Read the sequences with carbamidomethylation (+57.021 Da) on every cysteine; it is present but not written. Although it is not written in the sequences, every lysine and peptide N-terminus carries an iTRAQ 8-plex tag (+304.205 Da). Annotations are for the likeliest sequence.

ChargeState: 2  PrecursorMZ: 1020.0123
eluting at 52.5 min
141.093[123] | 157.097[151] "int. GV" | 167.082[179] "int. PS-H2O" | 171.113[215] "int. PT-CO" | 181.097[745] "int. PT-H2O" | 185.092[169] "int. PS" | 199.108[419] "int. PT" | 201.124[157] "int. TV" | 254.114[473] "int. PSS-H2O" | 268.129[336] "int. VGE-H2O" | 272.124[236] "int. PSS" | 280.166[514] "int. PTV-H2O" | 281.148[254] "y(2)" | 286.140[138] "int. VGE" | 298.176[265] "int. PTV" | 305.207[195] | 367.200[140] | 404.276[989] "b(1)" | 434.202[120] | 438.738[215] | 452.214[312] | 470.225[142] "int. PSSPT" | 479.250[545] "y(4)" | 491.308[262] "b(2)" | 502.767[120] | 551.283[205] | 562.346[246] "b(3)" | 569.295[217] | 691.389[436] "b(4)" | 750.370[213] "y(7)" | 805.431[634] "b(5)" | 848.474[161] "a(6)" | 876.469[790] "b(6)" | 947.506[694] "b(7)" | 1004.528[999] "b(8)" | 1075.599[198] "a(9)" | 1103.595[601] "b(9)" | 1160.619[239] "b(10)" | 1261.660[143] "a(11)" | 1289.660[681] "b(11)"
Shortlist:
1. VSAENAAGVGEPSSPTVY: 99%
Modified residues: only the fixed ones | Mass error: -3.0 ppm | Matched intensity: 88% | Bonds covered: 13 of 17 | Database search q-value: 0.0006 | Precursor neutral mass: 2038.010 Da | Peptide ends: one end was not made by the enzyme

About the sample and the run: Sample from Sus scrofa domesticus. Experimental condition: run type: fraction series; strain: Duroc x Landrace x Large White crossbred; material: longissimus dorsi skeletal muscle; multiplexed diets: control (1.31% lysine), lysine deficiency (0.83% lysine), lysine rescue, pooled reference; fraction: 8. Proteolytic enzyme: trypsin. The instrument was Orbitrap Fusion, and the fragmentation method was HCD.